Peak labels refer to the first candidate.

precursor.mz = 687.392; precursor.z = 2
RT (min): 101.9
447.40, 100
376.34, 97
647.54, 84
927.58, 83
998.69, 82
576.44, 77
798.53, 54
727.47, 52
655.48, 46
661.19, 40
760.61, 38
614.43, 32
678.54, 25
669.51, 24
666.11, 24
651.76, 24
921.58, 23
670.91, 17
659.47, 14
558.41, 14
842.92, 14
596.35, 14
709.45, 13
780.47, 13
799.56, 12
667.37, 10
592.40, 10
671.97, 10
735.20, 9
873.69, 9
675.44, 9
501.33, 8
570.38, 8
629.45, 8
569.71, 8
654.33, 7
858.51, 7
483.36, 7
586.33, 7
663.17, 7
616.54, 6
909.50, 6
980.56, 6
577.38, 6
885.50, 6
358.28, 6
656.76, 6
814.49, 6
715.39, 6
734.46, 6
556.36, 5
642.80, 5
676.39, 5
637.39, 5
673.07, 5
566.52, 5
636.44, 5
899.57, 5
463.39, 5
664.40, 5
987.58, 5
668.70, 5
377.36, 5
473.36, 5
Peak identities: {"376.34": "y1", "447.40": "y2", "576.44": "y3", "647.54": "y4", "760.61": "y5", "873.69": "y6", "566.52": "y8(2+)", "501.33": "b4", "614.43": "b5", "727.47": "b6", "798.53": "b7", "927.58": "b8", "998.69": "b9", "358.28": "y1-H2O", "558.41": "y3-H2O", "629.45": "y4-H2O", "483.36": "b4-H2O", "596.35": "b5-H2O", "709.45": "b6-H2O", "780.47": "b7-H2O", "909.50": "b8-H2O", "980.56": "b9-H2O", "473.36": "a4", "899.57": "a8", "678.54": "prec-H2O(2+)", "377.36": "y1+i", "577.38": "y3+i", "799.56": "b7+i"}
Assignment: EIEELLAEAK[TMT6plex]
P(correct): 0.99
Modified residues: a TMT 6/10/11-plex tag on K10
Chemical formula: C58[13C]4H105N12[15N]O21
Bonds covered: 7 of 9
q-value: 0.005
Organism: Homo sapiens
Neutral mass: 1372.769 Da
Order not shown by the fragments: E1-I2

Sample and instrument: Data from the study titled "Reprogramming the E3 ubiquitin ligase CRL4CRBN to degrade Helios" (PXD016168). Sampled organism(s): Homo sapiens. Sample details: run type: fraction series; strain: Jurkat; material: cells; health: T-cell acute lymphoblastic leukemia cell line; time: 4 hours; tmt channels: vehicle (DMSO) x3, ALV1 1 µM, ALV2 1 µM; fraction: 18. Protease for the digest: trypsin. Instrument: Orbitrap Fusion Lumos, CID. Expect fragment mass errors of up to 0.5 m/z.